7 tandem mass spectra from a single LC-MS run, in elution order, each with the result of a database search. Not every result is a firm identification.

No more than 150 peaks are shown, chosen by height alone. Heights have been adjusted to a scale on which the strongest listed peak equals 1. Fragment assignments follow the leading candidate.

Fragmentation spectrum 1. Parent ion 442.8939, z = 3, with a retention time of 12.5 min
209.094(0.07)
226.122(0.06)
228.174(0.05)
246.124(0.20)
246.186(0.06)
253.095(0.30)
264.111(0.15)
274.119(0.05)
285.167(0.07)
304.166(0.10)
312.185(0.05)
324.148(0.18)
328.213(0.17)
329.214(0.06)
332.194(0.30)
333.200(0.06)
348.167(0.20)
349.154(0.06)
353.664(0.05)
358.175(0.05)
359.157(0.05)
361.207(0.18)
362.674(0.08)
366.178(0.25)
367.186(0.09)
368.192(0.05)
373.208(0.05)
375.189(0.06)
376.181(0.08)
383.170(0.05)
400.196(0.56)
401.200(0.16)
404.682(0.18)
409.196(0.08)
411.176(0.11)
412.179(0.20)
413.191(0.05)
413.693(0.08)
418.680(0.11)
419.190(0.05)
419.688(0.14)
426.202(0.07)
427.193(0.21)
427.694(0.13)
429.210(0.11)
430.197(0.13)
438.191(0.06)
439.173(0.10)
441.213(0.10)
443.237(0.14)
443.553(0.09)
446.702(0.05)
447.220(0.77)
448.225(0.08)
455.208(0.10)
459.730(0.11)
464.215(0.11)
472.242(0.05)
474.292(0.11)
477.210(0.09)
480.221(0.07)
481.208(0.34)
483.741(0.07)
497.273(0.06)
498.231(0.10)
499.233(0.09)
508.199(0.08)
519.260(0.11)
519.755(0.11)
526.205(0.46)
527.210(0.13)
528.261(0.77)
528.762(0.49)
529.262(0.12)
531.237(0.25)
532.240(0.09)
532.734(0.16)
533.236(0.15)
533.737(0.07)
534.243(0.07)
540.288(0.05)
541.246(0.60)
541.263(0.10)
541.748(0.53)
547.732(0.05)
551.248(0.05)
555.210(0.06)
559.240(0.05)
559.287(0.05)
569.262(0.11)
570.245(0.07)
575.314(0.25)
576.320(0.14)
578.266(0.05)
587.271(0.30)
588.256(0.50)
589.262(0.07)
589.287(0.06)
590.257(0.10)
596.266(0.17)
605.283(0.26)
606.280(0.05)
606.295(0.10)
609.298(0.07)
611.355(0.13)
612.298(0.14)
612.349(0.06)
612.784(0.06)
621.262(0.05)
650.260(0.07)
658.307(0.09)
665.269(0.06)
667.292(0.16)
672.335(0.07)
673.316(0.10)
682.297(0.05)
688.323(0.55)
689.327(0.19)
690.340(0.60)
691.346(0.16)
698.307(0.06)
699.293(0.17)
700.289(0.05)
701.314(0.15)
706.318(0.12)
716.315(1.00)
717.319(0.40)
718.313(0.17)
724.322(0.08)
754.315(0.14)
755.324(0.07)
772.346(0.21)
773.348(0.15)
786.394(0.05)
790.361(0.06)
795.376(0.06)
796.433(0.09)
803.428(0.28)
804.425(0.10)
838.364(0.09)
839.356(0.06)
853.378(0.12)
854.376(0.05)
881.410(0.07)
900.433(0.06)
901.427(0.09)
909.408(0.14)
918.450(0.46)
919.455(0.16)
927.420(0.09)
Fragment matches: 246.186 y2 | 361.207 y3 | 474.292 y4 | 611.355 y5 | 796.433 y7 | 285.167 b2 | 400.196 b3 | 531.237 b4 | 588.256 b5 | 716.315 b6 | 853.378 b7 | 427.193 b7(2+) | 483.741 b8(2+) | 541.246 b9(2+) | 383.170 b3-NH3 | 570.245 b5-H2O | 698.307 b6-H2O | 699.293 b6-NH3 | 418.680 b7-NH3(2+) | 532.734 b9-NH3(2+) | 688.323 a6 | 366.178 internal HLD | 401.200 b3 isotope | 427.694 b7(2+) isotope | 532.240 b4 isotope | 533.236 b9-NH3(2+) isotope | 533.737 b9-NH3(2+) 2nd isotope | 534.243 b9-NH3(2+) 3rd isotope | 541.748 b9(2+) isotope | 589.262 b5 isotope | 689.327 a6 isotope | 717.319 b6 isotope | 854.376 b7 isotope
Proposed sequence: RQN(+0.98)MGQHLDVK
Probability: 0.95
Other contenders: none close
Calculated monoisotopic mass: 1325.6510 Da; Bonds covered: 8 of 10; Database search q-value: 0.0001; Taxon: Homo sapiens

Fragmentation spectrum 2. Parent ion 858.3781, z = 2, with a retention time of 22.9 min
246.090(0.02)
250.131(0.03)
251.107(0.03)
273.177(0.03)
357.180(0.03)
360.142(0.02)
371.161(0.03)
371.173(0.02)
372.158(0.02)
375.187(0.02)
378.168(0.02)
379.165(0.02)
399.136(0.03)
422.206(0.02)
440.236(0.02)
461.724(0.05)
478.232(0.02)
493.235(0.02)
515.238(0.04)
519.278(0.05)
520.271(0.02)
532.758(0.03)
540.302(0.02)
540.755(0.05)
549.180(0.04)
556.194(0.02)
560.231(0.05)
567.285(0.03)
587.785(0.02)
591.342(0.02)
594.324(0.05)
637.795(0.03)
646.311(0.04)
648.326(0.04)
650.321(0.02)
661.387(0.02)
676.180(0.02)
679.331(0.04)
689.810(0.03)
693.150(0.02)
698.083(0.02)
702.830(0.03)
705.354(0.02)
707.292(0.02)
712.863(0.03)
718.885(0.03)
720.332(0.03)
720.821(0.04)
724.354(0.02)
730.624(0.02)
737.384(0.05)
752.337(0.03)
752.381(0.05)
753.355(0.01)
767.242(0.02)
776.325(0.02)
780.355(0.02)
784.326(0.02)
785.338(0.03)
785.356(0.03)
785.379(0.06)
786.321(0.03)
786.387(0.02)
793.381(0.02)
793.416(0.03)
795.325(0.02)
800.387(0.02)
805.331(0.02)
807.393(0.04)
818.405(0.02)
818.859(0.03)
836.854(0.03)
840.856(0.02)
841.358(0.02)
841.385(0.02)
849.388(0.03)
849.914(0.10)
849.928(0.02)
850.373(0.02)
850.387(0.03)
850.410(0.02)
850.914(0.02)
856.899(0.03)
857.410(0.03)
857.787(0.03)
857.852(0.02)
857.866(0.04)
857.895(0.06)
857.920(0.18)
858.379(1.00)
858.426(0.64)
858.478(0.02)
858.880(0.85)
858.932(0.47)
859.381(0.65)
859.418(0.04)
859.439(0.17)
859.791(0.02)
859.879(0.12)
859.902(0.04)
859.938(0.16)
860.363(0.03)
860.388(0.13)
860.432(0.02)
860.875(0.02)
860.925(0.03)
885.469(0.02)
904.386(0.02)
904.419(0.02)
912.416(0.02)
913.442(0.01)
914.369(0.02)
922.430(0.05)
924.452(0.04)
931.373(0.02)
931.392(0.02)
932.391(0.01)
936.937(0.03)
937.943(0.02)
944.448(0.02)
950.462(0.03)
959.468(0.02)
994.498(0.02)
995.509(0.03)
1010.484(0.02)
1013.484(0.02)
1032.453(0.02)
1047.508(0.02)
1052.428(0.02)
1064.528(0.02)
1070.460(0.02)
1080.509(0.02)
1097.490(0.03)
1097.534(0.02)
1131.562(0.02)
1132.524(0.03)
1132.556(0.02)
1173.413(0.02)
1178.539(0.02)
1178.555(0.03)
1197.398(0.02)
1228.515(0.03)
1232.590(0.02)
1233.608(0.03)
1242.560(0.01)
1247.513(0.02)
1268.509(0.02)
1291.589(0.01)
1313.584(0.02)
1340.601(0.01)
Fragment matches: 519.278 y4 | 648.326 y5 | 785.379 y6 | 922.430 y7 | 461.724 y7(2+) | 1080.509 y9 | 540.755 y9(2+) | 720.332 y12(2+) | 378.168 b3 | 707.292 b6 | 931.373 b8 | 1268.509 b11 | 904.419 y7-H2O | 776.325 b7-H2O | 849.388 precursor-H2O(2+) | 858.379 precursor(2+) | 786.387 y6 isotope | 858.880 precursor(2+) isotope | 859.381 precursor(2+) 2nd isotope
Proposed sequence: FETEEASHHEAC(+71.04)VR
Probability: 0.55
Other contenders: none close

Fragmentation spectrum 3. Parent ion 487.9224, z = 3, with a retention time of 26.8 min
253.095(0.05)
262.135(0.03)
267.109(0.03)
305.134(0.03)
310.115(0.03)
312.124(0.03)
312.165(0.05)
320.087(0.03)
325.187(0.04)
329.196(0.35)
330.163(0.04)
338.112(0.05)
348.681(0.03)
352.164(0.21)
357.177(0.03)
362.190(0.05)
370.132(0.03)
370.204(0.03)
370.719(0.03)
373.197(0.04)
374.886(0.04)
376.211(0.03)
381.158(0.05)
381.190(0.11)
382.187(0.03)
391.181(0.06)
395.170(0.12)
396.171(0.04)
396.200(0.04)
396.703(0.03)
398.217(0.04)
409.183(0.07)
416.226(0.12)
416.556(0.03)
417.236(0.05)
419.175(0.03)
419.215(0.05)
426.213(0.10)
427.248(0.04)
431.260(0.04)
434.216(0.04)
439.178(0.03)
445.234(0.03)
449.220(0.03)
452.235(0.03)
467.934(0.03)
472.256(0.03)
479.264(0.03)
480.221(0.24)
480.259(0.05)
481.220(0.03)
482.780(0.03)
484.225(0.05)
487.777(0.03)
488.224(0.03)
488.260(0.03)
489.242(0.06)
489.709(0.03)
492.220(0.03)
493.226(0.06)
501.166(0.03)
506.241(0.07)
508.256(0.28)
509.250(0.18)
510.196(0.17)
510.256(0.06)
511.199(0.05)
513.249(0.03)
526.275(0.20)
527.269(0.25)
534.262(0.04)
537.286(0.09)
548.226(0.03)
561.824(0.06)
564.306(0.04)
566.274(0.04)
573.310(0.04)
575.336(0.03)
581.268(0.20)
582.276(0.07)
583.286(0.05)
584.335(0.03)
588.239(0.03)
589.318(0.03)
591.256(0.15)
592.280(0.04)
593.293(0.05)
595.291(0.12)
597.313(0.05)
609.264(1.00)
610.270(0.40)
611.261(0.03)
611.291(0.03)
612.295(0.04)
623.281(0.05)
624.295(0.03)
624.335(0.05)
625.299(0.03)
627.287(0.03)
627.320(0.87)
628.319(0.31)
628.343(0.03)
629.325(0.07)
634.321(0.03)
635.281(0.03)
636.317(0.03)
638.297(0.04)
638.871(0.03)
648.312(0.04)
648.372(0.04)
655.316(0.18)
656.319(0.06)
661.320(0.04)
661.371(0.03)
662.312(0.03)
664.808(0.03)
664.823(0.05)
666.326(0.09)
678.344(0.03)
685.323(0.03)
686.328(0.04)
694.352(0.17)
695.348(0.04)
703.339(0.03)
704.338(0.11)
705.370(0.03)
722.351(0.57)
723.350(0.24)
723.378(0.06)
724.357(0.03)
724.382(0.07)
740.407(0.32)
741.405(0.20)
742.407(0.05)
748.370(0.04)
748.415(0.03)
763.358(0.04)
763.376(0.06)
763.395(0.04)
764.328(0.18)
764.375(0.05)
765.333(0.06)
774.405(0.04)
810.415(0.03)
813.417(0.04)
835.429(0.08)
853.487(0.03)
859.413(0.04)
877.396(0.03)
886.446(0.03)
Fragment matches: 329.196 y3 | 398.217 y4 | 526.275 y5 | 627.320 y6 | 740.407 y7 | 853.487 y8 | 427.248 y8(2+) | 624.335 y12(2+) | 416.556 y12(3+) | 352.164 b3 | 409.183 b4 | 480.221 b5 | 609.264 b6 | 305.134 b6(2+) | 722.351 b7 | 835.429 b8 | 312.165 y3-NH3 | 381.190 y4-NH3 | 508.256 y5-H2O | 509.250 y5-NH3 | 723.378 y7-NH3 | 362.190 y7-NH3(2+) | 391.181 b4-H2O | 591.256 b6-H2O | 704.338 b7-H2O | 581.268 a6 | 694.352 a7 | 253.095 internal DH | 310.115 internal DHG | 395.170 internal HGAE | 396.171 internal HGAE isotope | 510.256 y5-NH3 isotope | 582.276 a6 isotope | 610.270 b6 isotope | 628.319 y6 isotope | 629.325 y6 2nd isotope | 723.350 b7 isotope | 724.357 b7 2nd isotope | 741.405 y7 isotope | 742.407 y7 2nd isotope
Proposed sequence: VDHGAEIITQS(-18.01)PGR
Probability: 0.70
Other contenders: VDHGAEIIT(-18.01)QSPGR (0.10)
Same sequence; the site is what is uncertain.

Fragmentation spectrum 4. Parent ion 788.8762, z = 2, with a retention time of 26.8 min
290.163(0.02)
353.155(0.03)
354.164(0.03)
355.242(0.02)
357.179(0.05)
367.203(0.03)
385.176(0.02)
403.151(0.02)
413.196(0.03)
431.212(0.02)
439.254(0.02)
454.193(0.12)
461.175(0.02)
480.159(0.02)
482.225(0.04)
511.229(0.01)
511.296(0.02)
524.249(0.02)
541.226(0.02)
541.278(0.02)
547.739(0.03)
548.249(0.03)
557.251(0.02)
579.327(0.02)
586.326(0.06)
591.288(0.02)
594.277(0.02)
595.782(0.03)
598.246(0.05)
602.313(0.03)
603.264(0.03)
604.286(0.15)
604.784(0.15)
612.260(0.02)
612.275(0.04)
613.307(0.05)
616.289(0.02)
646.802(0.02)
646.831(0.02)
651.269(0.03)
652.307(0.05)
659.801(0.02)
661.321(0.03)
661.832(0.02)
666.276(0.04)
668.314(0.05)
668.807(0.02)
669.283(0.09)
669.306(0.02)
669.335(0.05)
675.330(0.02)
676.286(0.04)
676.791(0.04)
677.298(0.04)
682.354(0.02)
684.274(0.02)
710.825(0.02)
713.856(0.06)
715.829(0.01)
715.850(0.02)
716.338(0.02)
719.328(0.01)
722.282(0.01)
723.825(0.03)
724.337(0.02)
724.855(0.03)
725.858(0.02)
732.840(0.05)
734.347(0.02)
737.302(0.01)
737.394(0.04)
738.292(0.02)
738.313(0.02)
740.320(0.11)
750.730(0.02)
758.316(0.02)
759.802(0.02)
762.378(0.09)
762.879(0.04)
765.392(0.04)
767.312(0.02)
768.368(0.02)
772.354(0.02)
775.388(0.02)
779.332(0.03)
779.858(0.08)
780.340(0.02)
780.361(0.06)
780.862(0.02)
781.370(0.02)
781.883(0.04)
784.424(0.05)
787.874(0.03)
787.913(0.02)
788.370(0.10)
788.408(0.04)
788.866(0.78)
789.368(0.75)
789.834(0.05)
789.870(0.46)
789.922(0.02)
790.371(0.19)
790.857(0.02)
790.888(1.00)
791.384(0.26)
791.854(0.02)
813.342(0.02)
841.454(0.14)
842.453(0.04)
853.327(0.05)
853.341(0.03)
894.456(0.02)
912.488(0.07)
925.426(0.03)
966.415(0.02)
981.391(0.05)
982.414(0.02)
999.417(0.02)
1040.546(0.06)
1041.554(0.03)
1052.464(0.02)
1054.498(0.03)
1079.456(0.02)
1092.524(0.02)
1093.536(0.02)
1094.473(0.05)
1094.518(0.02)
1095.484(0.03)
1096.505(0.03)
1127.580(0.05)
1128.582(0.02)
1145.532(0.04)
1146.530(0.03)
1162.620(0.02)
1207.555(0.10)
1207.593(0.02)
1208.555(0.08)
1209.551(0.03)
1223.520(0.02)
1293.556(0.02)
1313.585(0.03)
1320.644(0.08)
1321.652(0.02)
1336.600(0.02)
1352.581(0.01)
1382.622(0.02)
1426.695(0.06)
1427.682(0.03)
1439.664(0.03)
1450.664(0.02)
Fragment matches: 367.203 y3 | 482.225 y4 | 684.274 y6 | 925.426 y8 | 1382.622 y12 | 1439.664 y13 | 524.249 b5 | 652.307 b6 | 765.392 b7 | 548.249 b10(2+) | 666.276 y6-H2O | 290.163 b3-H2O | 737.394 a7 | 779.858 precursor-H2O(2+) | 788.866 precursor(2+) | 780.361 precursor-H2O(2+) isotope | 780.862 precursor-H2O(2+) 2nd isotope | 781.370 precursor-H2O(2+) 3rd isotope | 789.368 precursor(2+) isotope | 789.870 precursor(2+) 2nd isotope | 790.371 precursor(2+) 3rd isotope
Proposed sequence: HGLESQIQSDDYGK
Probability: 0.70
Other contenders: none close

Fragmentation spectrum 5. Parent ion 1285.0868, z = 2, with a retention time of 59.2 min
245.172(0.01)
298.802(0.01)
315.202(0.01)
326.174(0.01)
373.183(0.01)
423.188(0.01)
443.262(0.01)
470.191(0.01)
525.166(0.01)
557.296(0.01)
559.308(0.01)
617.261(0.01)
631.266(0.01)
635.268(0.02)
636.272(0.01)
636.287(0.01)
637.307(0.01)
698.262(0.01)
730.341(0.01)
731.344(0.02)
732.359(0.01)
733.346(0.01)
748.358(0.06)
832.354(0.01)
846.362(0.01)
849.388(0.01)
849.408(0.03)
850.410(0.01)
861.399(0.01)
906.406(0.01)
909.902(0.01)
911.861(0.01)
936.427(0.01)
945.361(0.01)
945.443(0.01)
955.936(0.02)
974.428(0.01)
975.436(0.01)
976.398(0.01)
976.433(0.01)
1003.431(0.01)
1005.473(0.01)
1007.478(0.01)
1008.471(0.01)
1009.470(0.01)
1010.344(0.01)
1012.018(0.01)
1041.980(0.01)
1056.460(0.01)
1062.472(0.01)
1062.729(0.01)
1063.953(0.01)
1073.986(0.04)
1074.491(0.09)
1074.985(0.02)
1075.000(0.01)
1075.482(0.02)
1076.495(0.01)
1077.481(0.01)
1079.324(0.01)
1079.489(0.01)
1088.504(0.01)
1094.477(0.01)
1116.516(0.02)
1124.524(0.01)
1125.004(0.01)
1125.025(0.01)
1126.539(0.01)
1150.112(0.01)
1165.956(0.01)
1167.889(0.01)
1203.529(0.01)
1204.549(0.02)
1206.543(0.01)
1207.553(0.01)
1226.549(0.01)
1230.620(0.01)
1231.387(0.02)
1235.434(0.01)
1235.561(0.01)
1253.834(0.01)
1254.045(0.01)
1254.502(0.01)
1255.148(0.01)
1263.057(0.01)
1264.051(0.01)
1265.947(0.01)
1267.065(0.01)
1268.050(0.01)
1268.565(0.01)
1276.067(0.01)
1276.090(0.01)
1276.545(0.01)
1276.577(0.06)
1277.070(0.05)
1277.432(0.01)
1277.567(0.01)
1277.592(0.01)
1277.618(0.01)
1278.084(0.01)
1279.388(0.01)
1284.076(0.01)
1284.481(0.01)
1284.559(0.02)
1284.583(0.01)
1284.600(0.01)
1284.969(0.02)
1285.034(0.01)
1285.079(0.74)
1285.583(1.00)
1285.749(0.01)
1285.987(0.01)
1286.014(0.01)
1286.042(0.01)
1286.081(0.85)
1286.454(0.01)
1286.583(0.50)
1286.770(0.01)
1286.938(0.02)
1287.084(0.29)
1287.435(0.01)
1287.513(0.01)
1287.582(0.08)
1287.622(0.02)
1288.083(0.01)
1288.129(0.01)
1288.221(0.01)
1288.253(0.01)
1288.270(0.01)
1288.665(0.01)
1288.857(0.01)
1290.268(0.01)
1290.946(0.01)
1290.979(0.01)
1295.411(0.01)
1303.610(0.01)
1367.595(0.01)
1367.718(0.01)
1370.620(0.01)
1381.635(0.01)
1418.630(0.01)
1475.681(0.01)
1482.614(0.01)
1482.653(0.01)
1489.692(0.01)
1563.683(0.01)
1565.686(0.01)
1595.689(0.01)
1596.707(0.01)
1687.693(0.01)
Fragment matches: 315.202 y3 | 443.262 y4 | 557.296 y5 | 731.344 y6 | 974.428 y8 | 1475.681 y12 | 1073.986 y19(2+) | 1124.524 y20(2+) | 423.188 b4 | 635.268 b6 | 748.358 b7 | 849.408 b8 | 906.406 b9 | 1007.478 b10 | 1268.565 b12 | 1367.595 b13 | 1482.653 b14 | 617.261 b6-H2O | 730.341 b7-H2O | 1276.067 precursor-H2O(2+) | 1276.577 precursor-NH3(2+) | 1285.079 precursor(2+) | 326.174 internal PDI | 636.272 b6 isotope | 850.410 b8 isotope | 975.436 y8 isotope | 1074.491 y19(2+) isotope | 1074.985 y19(2+) 2nd isotope | 1075.000 y19(2+) 2nd isotope | 1075.482 y19(2+) 3rd isotope | 1125.025 y20(2+) isotope | 1277.070 precursor-NH3(2+) isotope | 1277.567 precursor-NH3(2+) 2nd isotope | 1285.583 precursor(2+) isotope
Proposed sequence: TGYTPDITGTSC(+71.04)VDLNEC(+71.04)NQAPK
Probability: 0.99
Other contenders: none close
Calculated monoisotopic mass: 2568.1472 Da; Bonds covered: 16 of 22; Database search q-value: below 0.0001; Taxon: Homo sapiens

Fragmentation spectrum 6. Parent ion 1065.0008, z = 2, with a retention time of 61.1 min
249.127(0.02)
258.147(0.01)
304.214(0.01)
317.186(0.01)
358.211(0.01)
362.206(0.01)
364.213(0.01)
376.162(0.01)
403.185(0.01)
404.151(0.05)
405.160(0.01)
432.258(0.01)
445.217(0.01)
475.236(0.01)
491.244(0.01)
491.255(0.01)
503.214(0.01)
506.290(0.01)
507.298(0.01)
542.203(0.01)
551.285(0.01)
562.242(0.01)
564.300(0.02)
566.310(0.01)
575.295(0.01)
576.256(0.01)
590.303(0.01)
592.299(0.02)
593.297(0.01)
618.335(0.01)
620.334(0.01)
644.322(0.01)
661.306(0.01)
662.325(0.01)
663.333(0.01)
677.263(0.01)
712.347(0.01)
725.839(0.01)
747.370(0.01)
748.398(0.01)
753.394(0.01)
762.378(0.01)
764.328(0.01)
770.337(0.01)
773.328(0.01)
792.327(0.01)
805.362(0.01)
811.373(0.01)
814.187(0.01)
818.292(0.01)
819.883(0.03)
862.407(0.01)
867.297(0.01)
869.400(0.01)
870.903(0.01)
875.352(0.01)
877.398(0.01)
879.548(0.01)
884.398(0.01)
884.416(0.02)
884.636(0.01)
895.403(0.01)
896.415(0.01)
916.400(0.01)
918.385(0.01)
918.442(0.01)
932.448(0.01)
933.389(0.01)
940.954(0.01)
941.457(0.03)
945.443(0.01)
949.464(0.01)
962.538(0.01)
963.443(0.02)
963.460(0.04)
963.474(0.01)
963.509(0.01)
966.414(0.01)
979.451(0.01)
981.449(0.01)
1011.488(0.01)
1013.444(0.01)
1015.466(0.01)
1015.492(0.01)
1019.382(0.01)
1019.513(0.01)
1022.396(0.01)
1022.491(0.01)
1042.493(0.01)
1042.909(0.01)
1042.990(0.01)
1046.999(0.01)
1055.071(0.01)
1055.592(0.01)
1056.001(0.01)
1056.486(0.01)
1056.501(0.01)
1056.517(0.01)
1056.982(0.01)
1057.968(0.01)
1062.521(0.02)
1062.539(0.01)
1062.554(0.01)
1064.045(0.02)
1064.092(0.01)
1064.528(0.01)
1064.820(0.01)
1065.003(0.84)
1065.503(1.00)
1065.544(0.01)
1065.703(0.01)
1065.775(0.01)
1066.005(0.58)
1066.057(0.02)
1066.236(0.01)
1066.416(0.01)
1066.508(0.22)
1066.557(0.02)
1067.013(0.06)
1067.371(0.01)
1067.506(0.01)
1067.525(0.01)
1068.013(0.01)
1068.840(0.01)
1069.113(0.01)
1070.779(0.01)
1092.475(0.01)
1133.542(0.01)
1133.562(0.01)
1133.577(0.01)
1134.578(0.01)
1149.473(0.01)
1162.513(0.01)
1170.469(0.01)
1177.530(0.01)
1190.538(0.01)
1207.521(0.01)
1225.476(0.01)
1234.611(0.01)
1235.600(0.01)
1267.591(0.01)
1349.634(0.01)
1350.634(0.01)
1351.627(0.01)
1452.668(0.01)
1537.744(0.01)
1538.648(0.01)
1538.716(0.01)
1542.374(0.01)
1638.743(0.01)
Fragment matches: 432.258 y3 | 618.335 y4 | 747.370 y5 | 862.407 y6 | 963.460 y7 | 1062.521 y8 | 1133.562 y9 | 1234.611 y10 | 1349.634 y11 | 725.839 y12(2+) | 1638.743 y14 | 819.883 y14(2+) | 884.398 y15(2+) | 940.954 y16(2+) | 249.127 b2 | 362.206 b3 | 491.255 b4 | 592.299 b5 | 895.403 b8 | 1267.591 b12 | 945.443 y7-H2O | 811.373 y14-NH3(2+) | 932.448 y16-NH3(2+) | 661.306 b6-H2O | 762.378 b7-H2O | 877.398 b8-H2O | 564.300 a5 | 1056.001 precursor-H2O(2+) | 1056.486 precursor-NH3(2+) | 1065.003 precursor(2+) | 405.160 internal TSTD | 1056.501 precursor-H2O(2+) isotope | 1056.982 precursor-NH3(2+) isotope | 1065.503 precursor(2+) isotope | 1350.634 y11 isotope | 1351.627 y11 2nd isotope
Proposed sequence: TFLETSTDTAVTN(+0.98)EWEKR
Probability: 0.98
Other contenders: none close
Calculated monoisotopic mass: 2127.9960 Da; Bonds covered: 14 of 17; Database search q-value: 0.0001; Taxon: Homo sapiens

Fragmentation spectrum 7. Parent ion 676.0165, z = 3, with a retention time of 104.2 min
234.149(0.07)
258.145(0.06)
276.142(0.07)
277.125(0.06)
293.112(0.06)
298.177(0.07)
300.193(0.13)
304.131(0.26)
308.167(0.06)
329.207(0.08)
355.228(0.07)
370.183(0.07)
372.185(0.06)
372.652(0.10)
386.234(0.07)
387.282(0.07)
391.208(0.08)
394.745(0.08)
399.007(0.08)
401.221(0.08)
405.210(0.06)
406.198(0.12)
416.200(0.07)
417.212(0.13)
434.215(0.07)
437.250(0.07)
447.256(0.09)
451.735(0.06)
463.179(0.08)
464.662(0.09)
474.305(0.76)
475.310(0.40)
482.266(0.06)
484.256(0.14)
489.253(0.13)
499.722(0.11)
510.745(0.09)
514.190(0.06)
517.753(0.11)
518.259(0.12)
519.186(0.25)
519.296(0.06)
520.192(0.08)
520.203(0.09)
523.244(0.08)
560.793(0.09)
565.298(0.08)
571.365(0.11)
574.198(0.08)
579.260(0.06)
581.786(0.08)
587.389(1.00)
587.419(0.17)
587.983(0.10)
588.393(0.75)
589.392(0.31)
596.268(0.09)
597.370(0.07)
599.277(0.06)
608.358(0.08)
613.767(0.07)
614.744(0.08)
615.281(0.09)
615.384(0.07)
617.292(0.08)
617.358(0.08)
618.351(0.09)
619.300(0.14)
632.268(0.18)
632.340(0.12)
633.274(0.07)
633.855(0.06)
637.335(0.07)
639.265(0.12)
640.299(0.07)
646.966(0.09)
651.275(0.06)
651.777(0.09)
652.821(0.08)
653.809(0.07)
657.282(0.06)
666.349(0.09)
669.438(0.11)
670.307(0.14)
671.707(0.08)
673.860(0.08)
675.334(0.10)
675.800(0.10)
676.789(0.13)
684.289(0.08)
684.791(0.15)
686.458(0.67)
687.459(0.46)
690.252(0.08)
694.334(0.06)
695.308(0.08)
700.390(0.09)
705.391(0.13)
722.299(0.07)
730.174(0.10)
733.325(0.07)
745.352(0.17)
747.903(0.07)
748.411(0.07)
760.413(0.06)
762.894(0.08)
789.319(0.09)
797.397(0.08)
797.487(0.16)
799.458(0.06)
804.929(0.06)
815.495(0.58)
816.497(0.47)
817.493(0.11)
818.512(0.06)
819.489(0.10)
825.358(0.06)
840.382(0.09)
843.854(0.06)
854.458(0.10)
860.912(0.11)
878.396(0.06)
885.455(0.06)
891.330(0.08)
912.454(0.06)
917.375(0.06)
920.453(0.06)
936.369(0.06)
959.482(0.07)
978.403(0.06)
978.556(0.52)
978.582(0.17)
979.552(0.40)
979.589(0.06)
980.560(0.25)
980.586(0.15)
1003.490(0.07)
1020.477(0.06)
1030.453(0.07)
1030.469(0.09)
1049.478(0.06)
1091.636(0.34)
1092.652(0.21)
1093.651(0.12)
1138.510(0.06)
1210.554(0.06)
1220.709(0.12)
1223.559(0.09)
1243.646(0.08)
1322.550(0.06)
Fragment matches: 474.305 y4 | 587.389 y5 | 686.458 y6 | 815.495 y7 | 978.556 y8 | 1091.636 y9 | 304.131 b2 | 417.212 b3 | 518.259 b4 | 669.438 y6-NH3 | 797.487 y7-H2O | 615.281 b5-H2O | 789.319 b6-H2O | 917.375 b7-H2O | 1030.469 b8-H2O | 1322.550 b10-H2O | 300.193 internal VLS | 405.210 internal QIY | 406.198 internal IYE | 519.186 internal TDC(+71.04)Q | 579.260 internal C(+71.04)QIY | 475.310 y4 isotope | 520.192 internal TDC(+71.04)Q isotope | 588.393 y5 isotope | 589.392 y5 2nd isotope | 687.459 y6 isotope | 816.497 y7 isotope | 979.552 y8 isotope | 980.560 y8 2nd isotope
Proposed sequence: (+27.99)-FQLTDC(+71.04)QIYEVLSVIR
Probability: 0.85
Other contenders: none close
Calculated monoisotopic mass: 2025.0241 Da; Bonds covered: 9 of 15; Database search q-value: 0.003; Taxon: Homo sapiens

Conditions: Sampled organism(s): Homo sapiens. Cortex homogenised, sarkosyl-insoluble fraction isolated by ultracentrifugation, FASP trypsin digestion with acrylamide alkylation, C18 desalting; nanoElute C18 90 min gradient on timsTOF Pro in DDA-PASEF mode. The digest was prepared with trypsin. The spectra were recorded on timsTOF Pro.